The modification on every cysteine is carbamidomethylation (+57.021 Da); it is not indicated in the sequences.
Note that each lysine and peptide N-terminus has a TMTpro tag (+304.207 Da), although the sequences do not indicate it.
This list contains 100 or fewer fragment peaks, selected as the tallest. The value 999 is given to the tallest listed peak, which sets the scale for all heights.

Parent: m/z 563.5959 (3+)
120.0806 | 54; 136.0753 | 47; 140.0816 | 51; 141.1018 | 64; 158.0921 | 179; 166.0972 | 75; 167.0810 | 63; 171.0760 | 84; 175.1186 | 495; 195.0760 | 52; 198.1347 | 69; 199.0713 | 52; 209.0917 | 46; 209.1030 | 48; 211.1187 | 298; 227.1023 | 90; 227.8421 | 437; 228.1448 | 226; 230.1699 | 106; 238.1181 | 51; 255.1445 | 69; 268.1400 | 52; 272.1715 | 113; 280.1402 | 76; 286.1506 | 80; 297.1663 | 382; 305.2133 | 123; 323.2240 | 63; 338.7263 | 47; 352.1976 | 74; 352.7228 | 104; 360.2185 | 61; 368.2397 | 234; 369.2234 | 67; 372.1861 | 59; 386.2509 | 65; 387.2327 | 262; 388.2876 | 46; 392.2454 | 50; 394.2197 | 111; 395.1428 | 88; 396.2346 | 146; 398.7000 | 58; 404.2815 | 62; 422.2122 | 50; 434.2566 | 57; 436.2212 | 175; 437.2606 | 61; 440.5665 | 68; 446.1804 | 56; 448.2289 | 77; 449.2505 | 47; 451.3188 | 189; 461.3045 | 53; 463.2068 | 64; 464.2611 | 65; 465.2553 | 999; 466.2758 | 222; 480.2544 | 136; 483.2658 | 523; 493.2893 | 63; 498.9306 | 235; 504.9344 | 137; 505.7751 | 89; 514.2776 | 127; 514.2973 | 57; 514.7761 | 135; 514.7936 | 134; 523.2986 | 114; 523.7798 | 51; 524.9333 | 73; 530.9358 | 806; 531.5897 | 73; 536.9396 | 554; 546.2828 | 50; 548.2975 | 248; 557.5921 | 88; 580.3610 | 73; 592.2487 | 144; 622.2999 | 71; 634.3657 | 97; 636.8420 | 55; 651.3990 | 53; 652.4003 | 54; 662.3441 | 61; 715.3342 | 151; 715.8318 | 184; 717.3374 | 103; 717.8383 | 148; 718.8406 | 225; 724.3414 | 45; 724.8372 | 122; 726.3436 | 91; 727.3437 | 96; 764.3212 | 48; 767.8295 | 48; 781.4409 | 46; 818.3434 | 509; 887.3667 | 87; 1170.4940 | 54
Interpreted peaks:
prec-H3PO4^3: 530.9358
y6: 818.3434
y1: 175.1186
b5-H3PO4^2: 387.2327
y1-NH3: 158.0921
b5^2: 436.2212
y4: 592.2487
whole tag: 305.2133
b4^2: 352.7228
prec-H2O^3: 557.5921
y7-H3PO4: 887.3667
y2-NH3: 286.1506
y3: 463.2068
b1: 404.2815
y3-NH3: 446.1804
b2: 461.3045
Best match: VGSRS[+79.9663]PEECQR
Confidence: 98%
Calculated monoisotopic mass: 1687.7674 Da
Mass error: -0.9 ppm
Backbone bonds with an ion: 7 of 10
Precursor neutral mass: 1687.766 Da
Specificity: one end was not made by the enzyme
Residues whose order the peaks leave open: S3-R4, P6-E7, C9-Q10

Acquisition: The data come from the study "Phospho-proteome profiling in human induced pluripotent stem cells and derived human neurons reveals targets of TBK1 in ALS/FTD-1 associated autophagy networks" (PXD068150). The sample material stems from Homo sapiens. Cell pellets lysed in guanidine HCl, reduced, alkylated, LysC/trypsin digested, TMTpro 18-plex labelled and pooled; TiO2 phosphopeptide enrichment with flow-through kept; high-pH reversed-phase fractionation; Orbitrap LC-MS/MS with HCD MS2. Conditions of this sample: method: TMTpro 18-plex, Orbitrap HCD MS2. Protein cleavage by trypsin. Fragmentation = HCD.